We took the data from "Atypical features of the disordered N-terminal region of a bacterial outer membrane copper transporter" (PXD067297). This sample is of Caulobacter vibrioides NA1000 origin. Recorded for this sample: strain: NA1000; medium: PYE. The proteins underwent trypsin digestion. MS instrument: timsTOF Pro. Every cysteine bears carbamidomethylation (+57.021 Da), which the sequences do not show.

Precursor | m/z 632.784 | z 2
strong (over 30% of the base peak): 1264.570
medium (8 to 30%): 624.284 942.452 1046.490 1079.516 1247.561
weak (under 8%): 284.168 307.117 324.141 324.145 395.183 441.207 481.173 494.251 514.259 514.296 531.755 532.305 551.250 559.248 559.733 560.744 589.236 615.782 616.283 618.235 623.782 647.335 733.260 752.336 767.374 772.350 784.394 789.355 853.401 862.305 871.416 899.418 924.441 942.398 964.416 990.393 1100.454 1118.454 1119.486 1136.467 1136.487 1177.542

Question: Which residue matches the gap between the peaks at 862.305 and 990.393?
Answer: The interval measures 128.088 and matches lysine (K), residue mass 128.095.

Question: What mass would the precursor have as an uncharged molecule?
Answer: 1263.553 Da, which is the difference m/z − 1.00728 multiplied by 2.

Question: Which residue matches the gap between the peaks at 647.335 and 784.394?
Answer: Here the gap is 137.059, a match for histidine (H) with its residue mass of 137.059.

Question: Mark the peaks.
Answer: {"y4": 532.305, "y5 +D": 647.335, "y6 +H": 784.394, "y7 +D": 899.418, "y8 +F": 1046.490, "y9 +M": 1177.542, "b4": 481.173, "b5 +H": 618.235, "b6 +D": 733.260, "b7 +E": 862.305, "b8 +K": 990.393, "b9 +Q": 1118.454, "b9++": 559.733, "y4-H2O": 514.296, "y6-NH3": 767.374, "y7-H2O++": 441.207, "b9-H2O": 1100.454, "precursor-H2O++": 623.782, "precursor": 1264.570}

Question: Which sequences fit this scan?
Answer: SMFDHDEKQK, probability 99%
Probable second peptide in the scan: WHAVEETEHK, 2+, precursor 633.30. Ions: b2 324.145, b3 395.183, b4 494.251, y4 514.259, b6 752.336, y6 772.350, y7 871.416, y8 942.452, y9 1079.516, b9 1119.486